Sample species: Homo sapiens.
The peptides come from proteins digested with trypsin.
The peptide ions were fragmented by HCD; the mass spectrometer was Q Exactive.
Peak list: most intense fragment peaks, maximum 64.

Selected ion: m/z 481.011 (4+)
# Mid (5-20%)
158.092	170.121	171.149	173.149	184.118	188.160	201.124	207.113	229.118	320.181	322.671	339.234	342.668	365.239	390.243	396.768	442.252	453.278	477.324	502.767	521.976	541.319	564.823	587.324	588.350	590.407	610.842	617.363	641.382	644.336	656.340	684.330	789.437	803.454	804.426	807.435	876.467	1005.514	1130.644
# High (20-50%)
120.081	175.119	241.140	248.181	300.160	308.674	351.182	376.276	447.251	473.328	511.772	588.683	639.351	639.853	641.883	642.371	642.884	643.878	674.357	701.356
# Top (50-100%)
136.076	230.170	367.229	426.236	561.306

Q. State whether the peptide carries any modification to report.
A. Yes, specifically a TMT 6/10/11-plex tag on the N-terminus.

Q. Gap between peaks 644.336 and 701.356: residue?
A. The difference is 57.020, which corresponds to glycine (G), residue mass 57.021.

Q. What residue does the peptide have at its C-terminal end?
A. The residue is arginine (R).

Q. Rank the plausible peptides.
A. [TMT6plex]-HNYGVVESFTVQRR
Assignment confidence: 99%

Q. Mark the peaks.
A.
imm F	120.081
imm Y	136.076
y1-NH3	158.092
y1	175.119
b1²⁺	184.118
internal-TV	201.124
internal-VE	229.118
tag ion	230.170
b2²⁺	241.140
y11⁴⁺	320.181
b3²⁺	322.671
a1	339.234
b4-NH3²⁺	342.668
b4²⁺	351.182
b1	367.229
y3-NH3	442.252
y7²⁺	447.251
a2	453.278
y8-H2O²⁺	502.767
y8²⁺	511.772
y4-NH3	541.319
y9²⁺	561.306
y10²⁺	610.842
y11²⁺	639.351
y11²⁺ M+1	639.853
y5-H2O	641.382
y5-NH3	642.371
b3	644.336
b4-NH3	684.330
b4	701.356
y6-NH3	789.437
y7-NH3	876.467
y8-NH3	1005.514